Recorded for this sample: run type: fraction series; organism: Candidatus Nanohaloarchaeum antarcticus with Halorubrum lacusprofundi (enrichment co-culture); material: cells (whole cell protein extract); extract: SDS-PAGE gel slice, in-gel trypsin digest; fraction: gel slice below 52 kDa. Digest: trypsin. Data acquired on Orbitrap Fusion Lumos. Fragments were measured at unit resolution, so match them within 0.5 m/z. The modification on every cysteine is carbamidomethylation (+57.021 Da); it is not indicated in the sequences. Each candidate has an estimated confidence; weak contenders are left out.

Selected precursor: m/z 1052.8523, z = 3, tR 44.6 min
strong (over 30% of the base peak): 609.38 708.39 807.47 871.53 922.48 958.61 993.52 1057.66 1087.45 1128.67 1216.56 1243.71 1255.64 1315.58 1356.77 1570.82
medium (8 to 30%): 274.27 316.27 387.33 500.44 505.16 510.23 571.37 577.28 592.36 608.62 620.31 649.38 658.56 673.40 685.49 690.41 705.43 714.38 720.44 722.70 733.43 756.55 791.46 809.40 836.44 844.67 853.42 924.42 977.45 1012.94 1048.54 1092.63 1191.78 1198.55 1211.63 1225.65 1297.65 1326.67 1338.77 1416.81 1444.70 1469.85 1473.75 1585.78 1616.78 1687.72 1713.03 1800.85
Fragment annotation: 274.27: y2, 387.33: y3, 500.44: y4, 571.37: y5, 685.49: y6, 756.55: y7, 871.53: y8, 958.61: y9, 1057.66: y10, 1128.67: y11, 1243.71: y12, 1356.77: y13, 1469.85: y14, 1713.03: y17, 510.23: b5, 609.38: b6, 708.39: b7, 809.40: b8, 924.42: b9, 1087.45: b10, 1216.56: b11, 1315.58: b12, 658.56: b12(2+), 1444.70: b13, 1616.78: b15, 1687.72: b16, 844.67: b16(2+), 1800.85: b17, 1338.77: y13-H2O, 690.41: b7-H2O, 791.46: b8-H2O, 1198.55: b11-H2O, 1297.65: b12-H2O
Peptide call: DAGHEVVTDYEVEGDALLDAVSDANALIVR 99%
Mass error: +2.9 ppm
Backbone bonds with an ion: 23 of 29
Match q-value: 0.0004
Neutral mass: 3155.535 Da
Order taken from the database: D1-E5, G14-D15, V29-R30